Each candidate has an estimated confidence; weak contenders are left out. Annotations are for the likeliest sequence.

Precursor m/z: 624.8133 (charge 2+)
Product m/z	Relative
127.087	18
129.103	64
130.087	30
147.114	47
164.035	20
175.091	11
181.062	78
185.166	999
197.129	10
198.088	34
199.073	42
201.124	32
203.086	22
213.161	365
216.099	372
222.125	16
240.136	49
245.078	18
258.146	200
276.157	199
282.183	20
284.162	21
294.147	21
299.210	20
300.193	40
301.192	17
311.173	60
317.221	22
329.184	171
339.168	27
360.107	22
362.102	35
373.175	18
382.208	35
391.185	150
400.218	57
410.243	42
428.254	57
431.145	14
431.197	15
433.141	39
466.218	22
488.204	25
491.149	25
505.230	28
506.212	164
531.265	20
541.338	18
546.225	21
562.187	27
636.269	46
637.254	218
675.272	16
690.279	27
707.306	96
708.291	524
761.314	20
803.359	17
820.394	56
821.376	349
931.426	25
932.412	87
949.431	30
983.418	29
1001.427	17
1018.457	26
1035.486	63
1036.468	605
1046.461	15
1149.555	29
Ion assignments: 147.114: y1 +K | 276.157: y2 +E | 391.185: y3 +D | 506.212: y4 +N(deam) | 637.254: y5 +M | 708.291: y6 +A | 821.376: y7 +I | 949.431: y8 +Q | 1036.468: y9 +S | 1149.555: y10 +I | 213.161: b2 +VI | 300.193: b3 +S | 428.254: b4 +Q | 541.338: b5 +I | 129.103: y1-18 | 130.087: y1-17 | 258.146: y2-18 | 373.175: y3-18 | 488.204: y4-18 | 690.279: y6-18 | 803.359: y7-18 | 931.426: y8-18 | 932.412: y8-17 | 466.218: y8-18^2 | 1018.457: y9-18 | 282.183: b3-18 | 410.243: b4-18 | 185.166: a2 | 175.091: AM-28 internal | 198.088: SQ-18 internal | 201.124: IS internal | 203.086: AM internal | 216.099: SQ internal | 245.078: DE internal | 311.173: ISQ-18 internal | 329.184: ISQ internal | 360.107: N(deam)DE internal | 362.102: MN(deam)D internal | 400.218: SQIA internal | 431.197: IAMN(deam) internal | 433.141: AMN(deam)D internal | 491.149: MN(deam)DE internal
Proposed peptide: VISQIAMN(deam)DEK
Estimated probability: 99%
PTMs: deamidation on N8; Chemical formula: C52H89N13O20S; Calculated monoisotopic mass: 1247.6068 Da; Mass error: +4.2 ppm; Intensity explained: 86%; Backbone bonds with an ion: 10 of 10; Protein match: Sodium-dependent phosphate transport protein 2B (SLC34A2, O95436); Residues: 282-292; Observed mass: 1247.612 Da; Residues the ladder does not order: none

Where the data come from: The sample originates from Homo sapiens. Proteolysis: trypsin. Dissociation method: HCD.